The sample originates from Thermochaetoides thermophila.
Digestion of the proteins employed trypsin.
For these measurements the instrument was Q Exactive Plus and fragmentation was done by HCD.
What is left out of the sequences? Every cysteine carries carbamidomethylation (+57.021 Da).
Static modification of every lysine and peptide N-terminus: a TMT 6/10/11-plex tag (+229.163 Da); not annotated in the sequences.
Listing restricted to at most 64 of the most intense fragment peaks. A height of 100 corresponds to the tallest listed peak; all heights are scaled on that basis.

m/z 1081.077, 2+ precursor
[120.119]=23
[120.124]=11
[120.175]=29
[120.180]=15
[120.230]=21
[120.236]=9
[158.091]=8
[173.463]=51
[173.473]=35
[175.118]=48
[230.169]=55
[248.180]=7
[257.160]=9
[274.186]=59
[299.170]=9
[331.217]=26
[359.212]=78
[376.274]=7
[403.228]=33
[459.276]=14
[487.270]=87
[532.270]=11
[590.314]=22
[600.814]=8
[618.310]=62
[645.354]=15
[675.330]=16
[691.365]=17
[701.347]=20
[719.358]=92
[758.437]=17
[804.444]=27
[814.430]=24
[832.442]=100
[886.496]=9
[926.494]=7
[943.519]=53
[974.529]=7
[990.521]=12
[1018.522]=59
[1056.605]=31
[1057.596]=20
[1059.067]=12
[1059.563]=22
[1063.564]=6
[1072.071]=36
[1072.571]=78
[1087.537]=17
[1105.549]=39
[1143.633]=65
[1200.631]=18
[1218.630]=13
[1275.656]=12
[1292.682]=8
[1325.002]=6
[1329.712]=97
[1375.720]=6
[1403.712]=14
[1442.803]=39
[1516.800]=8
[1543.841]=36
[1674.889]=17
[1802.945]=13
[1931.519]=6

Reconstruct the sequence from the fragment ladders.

The precursor at m/z 1081.077 with charge 2+ has a neutral mass of 2160.139 Da.

With water plus a proton (19.018) as the starting point, the y ladder from the C-terminus reads:
y1 175.118: +156.100 = R
y2 274.186: +99.068 = V
y3 403.228: +129.042 = E
y4 532.270: +129.042 = E
y5 645.354: +113.084 = L/I
y6 758.437: +113.083 = L/I
y7 886.496: +128.059 = Q
y8 943.519: +57.023 = G
y9 1056.605: +113.086 = L/I
y10 1143.633: +87.028 = S
y11 1329.712: +186.079 = W
y12 1442.803: +113.091 = L/I
y13 1543.841: +101.038 = T
y14 1674.889: +131.048 = M
y15 1802.945: +128.056 = Q
The whole peptide (MH+) lies 358.20 above the last y ion, matching E with the terminal +229.16

b ions in order from the N-terminus, measured from a proton (1.007):
b1 359.212: +358.205 = E with the terminal +229.16
b2 487.270: +128.058 = Q
b3 618.310: +131.040 = M
b4 719.358: +101.048 = T
b5 832.442: +113.084 = L/I
b6 1018.522: +186.080 = W
b7 1105.549: +87.027 = S
b8 1218.630: +113.081 = L/I
b9 1275.656: +57.026 = G
b10 1403.712: +128.056 = Q
b11 1516.800: +113.088 = L/I

Sequence matched: EQMTIWSLGQLLEEVR (theoretical mass 2160.145 Da). Note that the steps do not separate L from I.

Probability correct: 99%
Interpreted peaks: 175.118 [y1] | 274.186 [y2] | 403.228 [y3] | 532.270 [y4] | 645.354 [y5] | 758.437 [y6] | 886.496 [y7] | 943.519 [y8] | 1056.605 [y9] | 1143.633 [y10] | 1329.712 [y11] | 1442.803 [y12] | 1543.841 [y13] | 1674.889 [y14] | 1802.945 [y15] | 359.212 [b1] | 487.270 [b2] | 618.310 [b3] | 719.358 [b4] | 832.442 [b5] | 1018.522 [b6] | 1105.549 [b7] | 1218.630 [b8] | 1275.656 [b9] | 1403.712 [b10] | 1516.800 [b11] | 158.091 [y1-NH3] | 257.160 [y2-NH3] | 926.494 [y8-NH3] | 701.347 [b4-H2O] | 814.430 [b5-H2O] | 1087.537 [b7-H2O] | 1200.631 [b8-H2O] | 331.217 [a1] | 459.276 [a2] | 590.314 [a3] | 691.365 [a4] | 804.444 [a5] | 990.521 [a6] | 1375.720 [a10] | 1072.071 [p-H2O++] | 1072.571 [p-NH3++] | 299.170 [int(LGQ)] | 230.169 [tag ion]